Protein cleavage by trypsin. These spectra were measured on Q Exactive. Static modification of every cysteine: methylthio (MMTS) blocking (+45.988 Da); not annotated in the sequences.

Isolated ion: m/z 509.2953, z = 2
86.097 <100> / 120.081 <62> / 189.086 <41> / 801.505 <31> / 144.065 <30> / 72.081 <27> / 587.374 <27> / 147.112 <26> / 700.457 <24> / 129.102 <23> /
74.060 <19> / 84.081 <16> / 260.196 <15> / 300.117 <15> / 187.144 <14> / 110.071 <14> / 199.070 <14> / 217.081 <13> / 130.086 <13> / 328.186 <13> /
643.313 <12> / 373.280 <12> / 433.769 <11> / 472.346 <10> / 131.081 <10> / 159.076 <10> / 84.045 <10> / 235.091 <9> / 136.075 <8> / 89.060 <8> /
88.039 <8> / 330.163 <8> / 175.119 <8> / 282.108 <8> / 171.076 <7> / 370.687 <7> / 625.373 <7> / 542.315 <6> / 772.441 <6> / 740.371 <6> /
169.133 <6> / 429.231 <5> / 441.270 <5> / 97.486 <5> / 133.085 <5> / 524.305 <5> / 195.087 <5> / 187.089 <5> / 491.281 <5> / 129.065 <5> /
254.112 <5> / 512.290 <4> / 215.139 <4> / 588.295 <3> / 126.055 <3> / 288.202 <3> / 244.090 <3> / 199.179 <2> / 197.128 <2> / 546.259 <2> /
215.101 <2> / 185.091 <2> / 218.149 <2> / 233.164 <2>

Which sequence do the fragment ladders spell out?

Precursor at m/z 509.2953 and 2+, hence neutral mass 1016.576 Da.

y series, C-terminal residue first, counted from water plus a proton (19.018):
y1 147.112: +128.094 = K
y2 260.196: +113.084 = L/I
y3 373.280: +113.084 = L/I
y4 472.346: +99.066 = V
y5 587.374: +115.028 = D
y6 700.457: +113.083 = L/I
y7 801.505: +101.048 = T
From the last y ion to the intact peptide (MH+): 216.08 = a gap, perhaps D + T, or E + S

Putting the steps together: <gap 216.08>TLDVLLK. This is not a full sequence. Each L may be isoleucine.

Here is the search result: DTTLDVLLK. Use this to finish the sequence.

216.08: DT, 216.075 by calculation
Its calculated mass is 1016.575 Da, and the precursor gives 1016.576.

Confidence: almost certain
Marked peaks:
V immonium: 72.081
T immonium: 74.060
K-NH3 immonium: 84.081
L/I immonium: 86.097
a(1): 88.039
y(1)-H2O: 129.102
y(1)-NH3: 130.086
y(1): 147.112
internal-TL-CO: 187.144
a(2): 189.086
internal-TL-H2O: 197.128
b(2)-H2O: 199.070
internal-DV: 215.101
internal-TL: 215.139
b(2): 217.081
y(2): 260.196
b(3)-H2O: 300.117
internal-LDV: 328.186
internal-TLD: 330.163
y(3): 373.280
internal-TLDV: 429.231
internal-LDVL: 441.270
y(4): 472.346
y(5): 587.374
y(6): 700.457
y(7): 801.505